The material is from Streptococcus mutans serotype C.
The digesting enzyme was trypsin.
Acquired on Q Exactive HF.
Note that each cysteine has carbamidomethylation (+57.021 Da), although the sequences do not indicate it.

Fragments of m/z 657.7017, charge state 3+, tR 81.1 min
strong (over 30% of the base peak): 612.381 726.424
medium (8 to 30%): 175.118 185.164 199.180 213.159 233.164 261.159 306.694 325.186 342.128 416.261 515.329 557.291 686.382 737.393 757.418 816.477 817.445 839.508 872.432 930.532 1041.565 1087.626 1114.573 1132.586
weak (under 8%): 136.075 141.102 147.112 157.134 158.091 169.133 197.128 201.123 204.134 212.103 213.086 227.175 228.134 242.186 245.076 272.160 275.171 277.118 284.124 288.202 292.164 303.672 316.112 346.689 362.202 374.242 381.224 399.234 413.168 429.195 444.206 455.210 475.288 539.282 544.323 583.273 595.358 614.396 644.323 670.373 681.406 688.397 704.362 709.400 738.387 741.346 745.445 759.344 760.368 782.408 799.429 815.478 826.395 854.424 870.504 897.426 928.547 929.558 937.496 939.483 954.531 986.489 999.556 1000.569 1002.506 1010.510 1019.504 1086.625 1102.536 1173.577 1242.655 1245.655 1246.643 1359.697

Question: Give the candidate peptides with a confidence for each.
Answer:
  IFIKGEEISDLNPVQLR (confidence 99%)

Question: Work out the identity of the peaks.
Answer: y5 = 612.381, y6 = 726.424, b10 = 1132.586, b7 = 817.445, a2 = 233.164, b2 = 261.159, y5 2+ = 306.694, y3 = 416.261, b10-H2O = 1114.573, y1 = 175.118, y4 = 515.329, int(LNP) = 325.186, b8 = 930.532, y7 = 839.508, y9 = 1041.565, int(IS) = 201.123, int(PV-CO) = 169.133, y8 = 954.531, b6 = 688.397, int(NP) = 212.103, int(LN) = 228.134, y5-NH3 = 595.358, b9-H2O = 999.556, y6-NH3 = 709.400, int(PV) = 197.128, y3-NH3 = 399.234, b3 = 374.242, int(IK) = 242.186, y2 = 288.202, int(KGEE) = 444.206, int(GEEI) = 429.195, int(GEE) = 316.112, y14 2+ = 799.429, y1-NH3 = 158.091

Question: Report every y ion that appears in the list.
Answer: y1, y2, y3, y4, y5, y6, y7, y8, y9 and y14.

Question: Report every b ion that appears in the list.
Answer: b2, b3, b6, b7, b8 and b10.